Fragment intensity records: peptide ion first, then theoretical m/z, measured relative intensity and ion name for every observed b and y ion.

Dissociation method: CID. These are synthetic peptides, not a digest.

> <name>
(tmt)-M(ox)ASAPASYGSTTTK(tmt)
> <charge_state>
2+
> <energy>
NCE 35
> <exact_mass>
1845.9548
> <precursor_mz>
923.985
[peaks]
376.276 (I=18) = y1+
377.206 (I=13) = b1+
448.243 (I=6) = b2+
477.323 (I=9) = y2+
535.275 (I=13) = b3+
572.806 (I=2) = y9++
578.371 (I=15) = y3+
606.312 (I=26) = b4+
621.332 (I=4) = y10++
656.851 (I=5) = y11++
679.419 (I=10) = y4+
700.367 (I=2) = y12++
703.365 (I=3) = b5+
735.885 (I=3) = y13++
766.451 (I=10) = y5+
774.402 (I=13) = b6+
823.472 (I=34) = y6+
861.434 (I=29) = b7+
986.536 (I=14) = y7+
1024.497 (I=9) = b8+
1073.568 (I=17) = y8+
1081.519 (I=5) = b9+
1144.605 (I=5) = y9+
1168.551 (I=5) = b10+
1241.657 (I=100) = y10+
1269.598 (I=2) = b11+
1312.695 (I=19) = y11+
1370.646 (I=3) = b12+
1399.727 (I=13) = y12+
1470.764 (I=15) = y13+
1471.694 (I=17) = b13+
END

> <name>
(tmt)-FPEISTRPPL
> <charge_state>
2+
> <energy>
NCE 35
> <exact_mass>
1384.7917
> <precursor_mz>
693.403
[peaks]
229.155 (I=6) = y2+
326.207 (I=15) = y3+
377.239 (I=42) = b1+
482.309 (I=1) = y4+
505.287 (I=2) = y9++
530.803 (I=47) = b7++
579.329 (I=2) = b8++
583.356 (I=2) = y5+
603.334 (I=19) = b3+
627.856 (I=3) = b9++
670.388 (I=8) = y6+
716.418 (I=7) = b4+
783.472 (I=21) = y7+
803.450 (I=5) = b5+
904.498 (I=3) = b6+
912.515 (I=3) = y8+
1009.568 (I=100) = y9+
1060.599 (I=12) = b7+
1157.652 (I=4) = b8+
END

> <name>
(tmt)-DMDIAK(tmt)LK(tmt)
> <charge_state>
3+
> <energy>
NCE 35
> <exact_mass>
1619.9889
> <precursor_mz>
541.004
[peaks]
345.197 (I=9) = b1+
376.276 (I=10) = y1+
423.812 (I=6) = y3++
459.331 (I=10) = y4++
476.238 (I=3) = b2+
489.360 (I=10) = y2+
515.873 (I=100) = y5++
566.825 (I=8) = b6++
573.387 (I=6) = y6++
591.265 (I=47) = b3+
623.367 (I=6) = b7++
638.907 (I=14) = y7++
704.349 (I=4) = b4+
775.386 (I=3) = b5+
846.618 (I=1) = y3+
917.655 (I=1) = y4+
END

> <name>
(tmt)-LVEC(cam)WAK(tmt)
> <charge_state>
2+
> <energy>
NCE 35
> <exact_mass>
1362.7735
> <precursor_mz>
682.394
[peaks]
343.254 (I=24) = b1+
376.276 (I=100) = y1+
442.323 (I=22) = b2+
447.313 (I=22) = y2+
461.736 (I=3) = y5++
511.271 (I=1) = y6++
571.365 (I=35) = b3+
633.392 (I=23) = y3+
731.396 (I=19) = b4+
793.423 (I=35) = y4+
917.475 (I=15) = b5+
922.465 (I=31) = y5+
988.512 (I=26) = b6+
1021.534 (I=31) = y6+
END

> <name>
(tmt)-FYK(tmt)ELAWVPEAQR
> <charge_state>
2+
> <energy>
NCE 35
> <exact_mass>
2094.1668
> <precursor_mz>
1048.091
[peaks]
374.215 (I=17) = y3+
377.239 (I=5) = b1+
443.233 (I=1) = y7++
503.257 (I=3) = y4+
540.302 (I=11) = b2+
600.310 (I=74) = y5+
605.865 (I=13) = b6++
699.378 (I=46) = y6+
748.439 (I=18) = b8++
778.443 (I=8) = y11++
859.975 (I=25) = y12++
861.487 (I=5) = b10++
885.458 (I=34) = y7+
897.006 (I=2) = b11++
897.560 (I=20) = b3+
956.495 (I=30) = y8+
961.035 (I=12) = b12++
1026.602 (I=40) = b4+
1069.579 (I=31) = y9+
1139.687 (I=30) = b5+
1198.621 (I=22) = y10+
1210.724 (I=46) = b6+
1396.803 (I=60) = b7+
1495.871 (I=100) = b8+
1555.879 (I=11) = y11+
1718.943 (I=12) = y12+
1721.967 (I=18) = b10+
1793.004 (I=3) = b11+
1921.062 (I=8) = b12+
END

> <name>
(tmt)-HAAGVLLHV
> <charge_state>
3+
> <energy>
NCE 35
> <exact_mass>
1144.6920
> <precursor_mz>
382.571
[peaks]
184.618 (I=10) = y3++
219.637 (I=59) = b2++
241.160 (I=36) = y4++
255.145 (I=100) = y2+
283.666 (I=45) = b4++
290.694 (I=7) = y5++
319.205 (I=77) = y6++
333.200 (I=54) = b5++
354.724 (I=9) = y7++
367.229 (I=67) = b1+
368.229 (I=38) = y3+
389.742 (I=48) = b6++
390.242 (I=20) = y8++
438.266 (I=42) = b2+
446.284 (I=33) = b7++
481.313 (I=64) = y4+
509.303 (I=10) = b3+
514.814 (I=16) = b8++
566.325 (I=25) = b4+
580.382 (I=12) = y5+
637.403 (I=83) = y6+
665.393 (I=14) = b5+
708.440 (I=10) = y7+
778.477 (I=7) = b6+
779.477 (I=4) = y8+
891.561 (I=3) = b7+
END

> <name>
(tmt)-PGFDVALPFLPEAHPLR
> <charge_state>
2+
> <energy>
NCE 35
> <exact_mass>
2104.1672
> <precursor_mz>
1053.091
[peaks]
384.244 (I=3) = b2+
385.256 (I=3) = y3+
522.315 (I=2) = y4+
531.313 (I=7) = b3+
593.352 (I=18) = y5+
645.372 (I=4) = y11++
646.340 (I=65) = b4+
745.408 (I=22) = b5+
787.938 (I=1) = y14++
816.445 (I=52) = b6+
819.447 (I=27) = y7+
860.967 (I=3) = b14++
861.472 (I=3) = y15++
889.983 (I=2) = y16++
909.493 (I=3) = b15++
929.529 (I=67) = b7+
932.531 (I=8) = y8+
966.035 (I=3) = b16++
1026.582 (I=3) = b8+
1079.600 (I=3) = y9+
1173.651 (I=9) = b9+
1176.652 (I=100) = y10+
1286.735 (I=17) = b10+
1289.736 (I=21) = y11+
1360.774 (I=27) = y12+
1459.842 (I=45) = y13+
1512.830 (I=8) = b12+
1574.869 (I=8) = y14+
1583.867 (I=4) = b13+
1720.926 (I=4) = b14+
1721.937 (I=4) = y15+
1778.959 (I=2) = y16+
1931.063 (I=4) = b16+
END

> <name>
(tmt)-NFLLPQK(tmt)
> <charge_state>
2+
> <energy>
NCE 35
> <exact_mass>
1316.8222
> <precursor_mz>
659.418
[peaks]
344.213 (I=10) = b1+
376.276 (I=14) = y1+
487.815 (I=1) = y6++
491.282 (I=20) = b2+
504.334 (I=3) = y2+
601.387 (I=100) = y3+
604.366 (I=49) = b3+
714.471 (I=24) = y4+
717.450 (I=63) = b4+
827.555 (I=12) = y5+
942.561 (I=3) = b6+
974.624 (I=8) = y6+
END

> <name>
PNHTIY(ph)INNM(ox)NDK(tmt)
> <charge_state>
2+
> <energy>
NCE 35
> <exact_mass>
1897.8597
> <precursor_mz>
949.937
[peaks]
376.276 (I=8) = y1+
450.210 (I=1) = b4+
491.303 (I=1) = y2+
563.294 (I=2) = b5+
605.346 (I=2) = y3+
752.381 (I=2) = y4+
806.323 (I=3) = b6+
844.389 (I=13) = y11++
866.424 (I=5) = y5+
901.411 (I=100) = y12++
919.407 (I=12) = b7+
980.467 (I=5) = y6+
1033.450 (I=2) = b8+
1093.551 (I=5) = y7+
1147.493 (I=1) = b9+
1336.581 (I=6) = y8+
1408.572 (I=1) = b11+
1449.665 (I=2) = y9+
1523.599 (I=2) = b12+
1550.712 (I=1) = y10+
END

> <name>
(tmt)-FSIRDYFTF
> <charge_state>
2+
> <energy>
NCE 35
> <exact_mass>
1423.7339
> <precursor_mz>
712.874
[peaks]
267.134 (I=10) = y2+
367.232 (I=10) = b4++
377.239 (I=14) = b1+
424.701 (I=83) = y6++
464.271 (I=10) = b2+
506.277 (I=14) = b6++
577.266 (I=12) = y4+
579.811 (I=16) = b7++
630.335 (I=100) = b8++
692.293 (I=22) = y5+
733.456 (I=3) = b4+
848.394 (I=16) = y6+
961.478 (I=5) = y7+
1011.546 (I=5) = b6+
1048.510 (I=21) = y8+
1158.615 (I=9) = b7+
1259.662 (I=2) = b8+
END

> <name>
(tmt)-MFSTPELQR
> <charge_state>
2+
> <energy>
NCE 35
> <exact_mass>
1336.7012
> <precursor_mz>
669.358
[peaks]
303.178 (I=3) = y2+
361.211 (I=49) = b1+
416.262 (I=75) = y3+
508.279 (I=34) = b2+
545.304 (I=2) = y4+
595.311 (I=30) = b3+
642.357 (I=39) = y5+
696.359 (I=63) = b4+
743.405 (I=16) = y6+
793.412 (I=1) = b5+
830.437 (I=46) = y7+
922.454 (I=100) = b6+
977.505 (I=71) = y8+
1035.538 (I=29) = b7+
1163.597 (I=24) = b8+
END